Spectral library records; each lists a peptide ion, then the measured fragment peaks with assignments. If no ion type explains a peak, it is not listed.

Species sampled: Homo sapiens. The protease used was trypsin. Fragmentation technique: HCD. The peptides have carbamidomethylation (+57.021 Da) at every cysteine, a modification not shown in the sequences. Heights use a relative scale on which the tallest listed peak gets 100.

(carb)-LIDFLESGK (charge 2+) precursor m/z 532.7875
908.471(6) y8
795.388(18) y7
680.365(9) y6
420.209(8) y4
402.198(4) y4-18
385.208(3) b3
376.186(4) IDF internal
291.166(18) y3
270.181(3) b2
263.103(4) DF internal
261.160(2) FL internal
243.132(3) LE internal
235.108(3) DF-28 internal
233.164(1) FL-28 internal
229.119(3) ID internal
215.139(1) LE-28 internal
204.134(5) y2
201.123(3) ID-28 internal
157.097(30) b1
147.113(8) y1
130.087(4) y1-17
129.102(48) a1
120.081(13) immonium F
102.055(2) immonium E
88.040(1) immonium D
86.097(100) immonium L/I
84.081(6) immonium K-17
84.045(4) immonium E-18
Estimated confidence: confident

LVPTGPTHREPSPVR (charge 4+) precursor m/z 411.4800
667.350(97) y12^2+
658.341(14) y12-18^2+
616.828(100) y11^2+
608.320(5) y11-17^2+
588.316(23) y10^2+
555.327(20) y5
477.587(46) y13^3+
445.573(6) y12^3+ iso1
445.237(6) y12^3+
420.737(5) y7^2+
392.548(6) y10^3+
371.241(15) y3
358.694(12) y13^4+ iso1
358.444(18) y13^4+
213.160(18) b2
185.165(72) a2
175.119(36) y1
110.071(51) immonium H
Estimated confidence: confident

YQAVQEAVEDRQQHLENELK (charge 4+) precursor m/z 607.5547
1033.025(6) y17^2+
983.490(29) y16^2+
974.974(25) y16-17^2+
919.458(36) y15^2+
910.458(8) y15-18^2+
854.935(34) y14^2+
846.412(5) y14-17^2+
819.418(21) y13^2+
790.372(6) b7
769.883(18) y12^2+
760.874(3) y12-18^2+
745.412(7) y6
712.695(23) y18^3+
705.862(5) y11^2+ iso1
705.363(5) y11^2+
689.012(8) y17^3+
655.993(12) y16^3+
647.851(7) y10^2+
632.329(7) y5
503.283(5) y4
428.217(4) AVQE internal
363.166(14) b3
357.178(3) VQE internal
299.172(9) QAV internal
292.130(39) b2
275.104(15) b2-17
260.198(17) y2
258.110(8) QE internal
228.135(6) VQ internal
171.113(9) AV internal
147.114(9) y1
143.118(25) AV-28 internal
136.076(100) immonium Y
130.087(6) y1-17
129.102(8) y1-18
110.072(5) immonium H
Estimated confidence: confident